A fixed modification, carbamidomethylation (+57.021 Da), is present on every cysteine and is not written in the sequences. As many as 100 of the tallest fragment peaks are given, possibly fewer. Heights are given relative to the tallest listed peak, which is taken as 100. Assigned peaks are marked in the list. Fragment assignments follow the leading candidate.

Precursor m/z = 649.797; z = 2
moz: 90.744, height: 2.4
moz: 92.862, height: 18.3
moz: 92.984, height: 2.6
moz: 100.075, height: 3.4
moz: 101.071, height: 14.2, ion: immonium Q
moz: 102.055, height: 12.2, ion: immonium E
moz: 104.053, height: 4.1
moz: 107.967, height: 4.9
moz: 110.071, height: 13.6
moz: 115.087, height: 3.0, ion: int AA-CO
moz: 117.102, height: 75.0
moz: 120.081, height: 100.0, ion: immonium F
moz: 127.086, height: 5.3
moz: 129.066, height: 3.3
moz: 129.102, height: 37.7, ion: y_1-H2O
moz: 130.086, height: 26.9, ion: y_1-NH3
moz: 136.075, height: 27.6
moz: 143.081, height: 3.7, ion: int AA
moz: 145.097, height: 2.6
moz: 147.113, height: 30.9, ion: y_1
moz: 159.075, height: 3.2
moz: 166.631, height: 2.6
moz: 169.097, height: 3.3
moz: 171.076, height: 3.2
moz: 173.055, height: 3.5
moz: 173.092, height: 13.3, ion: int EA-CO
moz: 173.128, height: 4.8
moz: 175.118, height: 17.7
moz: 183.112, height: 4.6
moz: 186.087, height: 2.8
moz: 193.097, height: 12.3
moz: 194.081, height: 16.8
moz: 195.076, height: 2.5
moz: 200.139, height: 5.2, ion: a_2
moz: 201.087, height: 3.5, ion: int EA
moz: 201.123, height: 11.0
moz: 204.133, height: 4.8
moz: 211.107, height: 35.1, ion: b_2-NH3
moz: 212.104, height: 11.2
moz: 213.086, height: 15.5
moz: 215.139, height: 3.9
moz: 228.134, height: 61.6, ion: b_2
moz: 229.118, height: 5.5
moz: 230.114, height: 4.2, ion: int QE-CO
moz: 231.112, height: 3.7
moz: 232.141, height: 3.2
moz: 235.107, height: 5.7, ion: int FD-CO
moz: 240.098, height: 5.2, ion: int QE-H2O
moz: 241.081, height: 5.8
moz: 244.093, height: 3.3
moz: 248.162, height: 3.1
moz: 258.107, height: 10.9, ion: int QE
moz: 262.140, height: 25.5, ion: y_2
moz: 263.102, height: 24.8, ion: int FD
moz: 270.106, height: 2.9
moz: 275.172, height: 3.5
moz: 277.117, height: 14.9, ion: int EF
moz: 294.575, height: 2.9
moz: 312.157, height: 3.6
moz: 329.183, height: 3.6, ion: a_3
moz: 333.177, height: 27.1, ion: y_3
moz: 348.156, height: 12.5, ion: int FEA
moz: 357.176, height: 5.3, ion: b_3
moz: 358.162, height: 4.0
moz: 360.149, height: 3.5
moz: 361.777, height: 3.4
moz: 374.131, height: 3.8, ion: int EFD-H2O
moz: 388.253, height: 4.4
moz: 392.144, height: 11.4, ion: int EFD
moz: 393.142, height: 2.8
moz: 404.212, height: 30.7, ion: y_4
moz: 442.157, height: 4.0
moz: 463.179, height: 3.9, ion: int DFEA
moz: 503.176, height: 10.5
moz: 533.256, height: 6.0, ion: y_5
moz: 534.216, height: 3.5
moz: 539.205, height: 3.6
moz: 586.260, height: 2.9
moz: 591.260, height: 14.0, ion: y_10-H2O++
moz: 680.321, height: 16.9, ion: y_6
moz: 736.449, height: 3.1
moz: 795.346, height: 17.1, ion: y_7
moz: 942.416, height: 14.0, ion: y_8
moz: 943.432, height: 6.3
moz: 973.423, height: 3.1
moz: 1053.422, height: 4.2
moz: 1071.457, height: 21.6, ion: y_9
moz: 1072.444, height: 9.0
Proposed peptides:
  VQEFDFEAADK, 99%
Modified residues: none | Molecular formula: C58H83N13O21 | Calculated mass: 1297.5826 Da | Share of listed intensity explained: 61%

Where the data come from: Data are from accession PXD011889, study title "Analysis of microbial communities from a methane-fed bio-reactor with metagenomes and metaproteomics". Experimental condition: organism: bioreactor microbial community (Methylocystis, Pseudoxanthomonas, Meiothermus); treatment: methane with selenate as electron acceptor. Proteins were subjected to digestion with trypsin. MS instrument: Q Exactive Plus | fragmentation: HCD.